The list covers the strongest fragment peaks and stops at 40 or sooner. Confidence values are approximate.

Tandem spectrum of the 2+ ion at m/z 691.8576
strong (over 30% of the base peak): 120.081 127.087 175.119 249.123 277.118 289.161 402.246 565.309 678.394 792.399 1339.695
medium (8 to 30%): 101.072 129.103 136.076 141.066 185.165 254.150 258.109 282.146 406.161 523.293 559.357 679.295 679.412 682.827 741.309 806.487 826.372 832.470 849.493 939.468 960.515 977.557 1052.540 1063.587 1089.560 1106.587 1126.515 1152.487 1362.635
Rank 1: FEEQK[+43.0058]LYIGGR 90%
Modifications: carbamylation on K5
Elemental formula: C62H95N17O19
Calculated mass: 1381.6990 Da
Precursor error: +1.2 ppm
Intensity explained: 61%
Bond coverage: 8 of 10
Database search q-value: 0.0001
Protein match: NAD/NADP-dependent betaine aldehyde dehydrogenase (betB, Q9HTJ1)
Protein positions: 4-14
Order not fixed by the main ion series: F1-E2
Assigned peaks:
  175.12 y1
  289.16 y3
  402.25 y4
  565.31 y5
  678.39 y6
  849.49 y7
  977.56 y8
  1106.59 y9
  277.12 b2
  406.16 b3
  832.47 y7-NH3
  1089.56 y9-NH3
  249.12 a2
  258.11 int(EQ)
  101.07 immonium Q
  120.08 immonium F
  136.08 immonium Y

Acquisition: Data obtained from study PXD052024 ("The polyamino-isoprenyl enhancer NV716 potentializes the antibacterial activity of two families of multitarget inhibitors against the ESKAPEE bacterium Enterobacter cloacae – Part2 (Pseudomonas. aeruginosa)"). The sample comes from Pseudomonas aeruginosa BWHPSA046. Sample details: strain: PAO1; material: total cell lysate; extract: streptavidin enrichment of desthiobiotin-clicked proteins. Proteins were subjected to digestion with trypsin. Instrument of acquisition: Q Exactive Plus. Peaks come from MaxQuant's processed lists, in which most multiply charged fragments are given as 1+.